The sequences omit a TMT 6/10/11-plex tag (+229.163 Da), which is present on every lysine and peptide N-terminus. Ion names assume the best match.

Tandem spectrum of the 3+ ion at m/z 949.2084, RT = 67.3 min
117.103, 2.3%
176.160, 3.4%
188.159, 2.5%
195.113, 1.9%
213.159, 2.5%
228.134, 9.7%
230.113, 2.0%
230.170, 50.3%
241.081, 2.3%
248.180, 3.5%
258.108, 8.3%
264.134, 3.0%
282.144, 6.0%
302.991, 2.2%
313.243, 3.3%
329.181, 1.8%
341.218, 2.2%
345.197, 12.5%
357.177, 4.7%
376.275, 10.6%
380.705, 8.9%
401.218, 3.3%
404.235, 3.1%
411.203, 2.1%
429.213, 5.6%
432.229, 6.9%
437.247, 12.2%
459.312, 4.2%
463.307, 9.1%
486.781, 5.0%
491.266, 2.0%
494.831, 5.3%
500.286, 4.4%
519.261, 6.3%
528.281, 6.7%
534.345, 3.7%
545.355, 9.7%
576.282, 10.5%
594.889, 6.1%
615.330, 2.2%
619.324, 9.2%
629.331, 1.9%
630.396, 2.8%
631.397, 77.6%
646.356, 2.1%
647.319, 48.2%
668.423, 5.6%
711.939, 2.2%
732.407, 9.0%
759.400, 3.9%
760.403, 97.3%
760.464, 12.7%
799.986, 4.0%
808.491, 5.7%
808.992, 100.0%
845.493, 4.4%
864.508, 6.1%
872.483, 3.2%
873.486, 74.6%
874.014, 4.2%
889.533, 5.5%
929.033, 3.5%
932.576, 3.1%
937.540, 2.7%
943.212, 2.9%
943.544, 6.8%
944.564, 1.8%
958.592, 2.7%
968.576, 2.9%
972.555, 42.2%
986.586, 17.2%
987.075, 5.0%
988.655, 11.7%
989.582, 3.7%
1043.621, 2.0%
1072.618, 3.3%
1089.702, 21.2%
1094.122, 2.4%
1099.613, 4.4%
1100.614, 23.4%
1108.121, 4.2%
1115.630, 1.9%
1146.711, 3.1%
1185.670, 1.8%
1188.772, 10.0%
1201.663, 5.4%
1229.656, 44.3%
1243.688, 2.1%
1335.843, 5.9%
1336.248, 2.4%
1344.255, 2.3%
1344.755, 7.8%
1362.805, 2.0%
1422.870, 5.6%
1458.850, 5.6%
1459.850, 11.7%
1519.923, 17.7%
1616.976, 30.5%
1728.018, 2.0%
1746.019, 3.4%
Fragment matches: y1 +K = 376.275, y2 +S = 463.307, y3 +A = 534.345, y4 +P = 631.397, y5 +K = 988.655, y5^2 = 494.831, y6 +T = 1089.702, y6^2 = 545.355, y7 +V = 1188.772, y7^2 = 594.889, y8 +F = 1335.843, y8^2 = 668.423, y9 +S = 1422.870, y9^2 = 711.939, y10 +P = 1519.923, y10^2 = 760.464, y11 +P = 1616.976, y11^2 = 808.992, y12 +E = 1746.019, y13^2 +Q = 937.540, y14^2 +V = 987.075, y15^2 +I = 1043.621, b1 +D = 345.197, b2 +S = 432.229, b3 +S = 519.261, b4 +G = 576.282, b5 +A = 647.319, b6 +L = 760.403, b7 +I = 873.486, b8 +V = 972.555, b9 +Q = 1100.614, b10 +E = 1229.656, b17^2 = 1108.121, y11-H2O^2 = 799.986, y12-H2O = 1728.018, y12-H2O^2 = 864.508, y13-NH3^2 = 929.033, b17-NH3^2 = 1099.613, a2 = 404.235, a3 = 491.266, a5 = 619.324, a6 = 732.407, a7 = 845.493, a8 = 944.564, a9 = 1072.618, a10 = 1201.663, p-H2O^3 = 943.212, p-NH3^3 = 943.544, internal PP = 195.113, internal IV = 213.159, internal VQ = 228.134, internal QE-CO = 230.113, internal QE = 258.108, internal PPS-H2O = 264.134, internal PPS = 282.144, internal SGAL = 329.181, internal IVQ = 341.218, internal VQE = 357.177, internal PPSF = 429.213, internal TK = 459.312, internal PPSFV = 528.281, internal PPSFVT = 629.331, internal PSFVTK = 889.533, whole tag = 230.170
Proposed peptide: DSSGALIVQEPPSFVTKPASK [very strong, 99%]
Mods: only the fixed ones
Molecular formula: C120[13C]12H216N27[15N]3O38
Calculated mass: 2844.6205 Da
Error: -6.0 ppm
Bond coverage: 20 of 20
Protein match: Titin (TTN, A0A5F5PKC5)

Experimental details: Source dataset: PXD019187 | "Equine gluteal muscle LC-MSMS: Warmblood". In terms of species, the sample is from Equus caballus. Experimental condition: strain: Warmblood; material: gluteus medius muscle; mixed groups: myofibrillar myopathy and control horses in one TMT10 set; extract: RIPA buffer protein extract, tryptic peptides. Digest: trypsin. The mass spectrometer used for acquisition was Q Exactive HF.